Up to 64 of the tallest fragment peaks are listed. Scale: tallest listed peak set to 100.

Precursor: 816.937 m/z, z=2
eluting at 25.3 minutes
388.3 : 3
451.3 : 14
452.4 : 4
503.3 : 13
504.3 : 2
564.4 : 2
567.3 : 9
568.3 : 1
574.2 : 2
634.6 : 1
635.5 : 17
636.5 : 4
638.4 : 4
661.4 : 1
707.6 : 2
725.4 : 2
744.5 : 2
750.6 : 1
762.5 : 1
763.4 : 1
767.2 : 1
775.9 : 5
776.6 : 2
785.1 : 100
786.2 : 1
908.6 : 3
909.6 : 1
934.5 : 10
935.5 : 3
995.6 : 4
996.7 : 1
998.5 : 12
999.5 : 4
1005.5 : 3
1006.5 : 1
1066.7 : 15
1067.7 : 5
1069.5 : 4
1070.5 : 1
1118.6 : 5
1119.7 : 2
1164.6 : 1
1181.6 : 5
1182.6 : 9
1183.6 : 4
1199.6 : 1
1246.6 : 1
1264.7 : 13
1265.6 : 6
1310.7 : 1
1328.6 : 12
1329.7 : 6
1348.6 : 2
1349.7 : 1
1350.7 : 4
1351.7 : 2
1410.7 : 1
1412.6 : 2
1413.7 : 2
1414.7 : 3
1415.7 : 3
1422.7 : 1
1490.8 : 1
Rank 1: [iTRAQ8plex]-M[Oxidation]DASTGDAIK[iTRAQ8plex]
P(correct): 99%
Chemical formula: C54[13C]14H117N17[15N]2O24S; Calculated monoisotopic mass: 1631.8650 Da; Bonds covered: 7 of 9; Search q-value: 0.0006
Assignments:
388.3 : 3 = unknown
451.3 : 14 = y1
452.4 : 4 = unknown
503.3 : 13 = unknown
504.3 : 2 = unknown
564.4 : 2 = y2
567.3 : 9 = b2
568.3 : 1 = b2 iso1
574.2 : 2 = unknown
634.6 : 1 = unknown
635.5 : 17 = y3
636.5 : 4 = y3 iso1
638.4 : 4 = b3
661.4 : 1 = unknown
707.6 : 2 = unknown
725.4 : 2 = unknown
744.5 : 2 = unknown
750.6 : 1 = unknown
762.5 : 1 = unknown
763.4 : 1 = unknown
767.2 : 1 = unknown
775.9 : 5 = unknown
776.6 : 2 = unknown
785.1 : 100 = unknown
786.2 : 1 = unknown
908.6 : 3 = y6
909.6 : 1 = y6 iso1
934.5 : 10 = unknown
935.5 : 3 = unknown
995.6 : 4 = y7
996.7 : 1 = y7 iso1
998.5 : 12 = b7
999.5 : 4 = b7 iso1
1005.5 : 3 = unknown
1006.5 : 1 = unknown
1066.7 : 15 = y8
1067.7 : 5 = y8 iso1
1069.5 : 4 = b8
1070.5 : 1 = b8 iso1
1118.6 : 5 = unknown
1119.7 : 2 = unknown
1164.6 : 1 = unknown
1181.6 : 5 = y9
1182.6 : 9 = b9
1183.6 : 4 = b9 iso1
1199.6 : 1 = unknown
1246.6 : 1 = unknown
1264.7 : 13 = unknown
1265.6 : 6 = unknown
1310.7 : 1 = unknown
1328.6 : 12 = unknown
1329.7 : 6 = unknown
1348.6 : 2 = unknown
1349.7 : 1 = unknown
1350.7 : 4 = unknown
1351.7 : 2 = unknown
1410.7 : 1 = unknown
1412.6 : 2 = unknown
1413.7 : 2 = unknown
1414.7 : 3 = unknown
1415.7 : 3 = unknown
1422.7 : 1 = unknown
1490.8 : 1 = unknown

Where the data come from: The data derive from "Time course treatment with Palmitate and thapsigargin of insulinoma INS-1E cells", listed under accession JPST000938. Source organism: Rattus rattus. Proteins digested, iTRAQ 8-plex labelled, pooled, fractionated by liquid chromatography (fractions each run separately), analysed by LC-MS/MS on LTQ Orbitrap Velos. Proteolytic enzyme: trypsin. MS2 spectra: CID, acquired on LTQ Orbitrap Velos. Fragment m/z values are accurate only to about 0.5.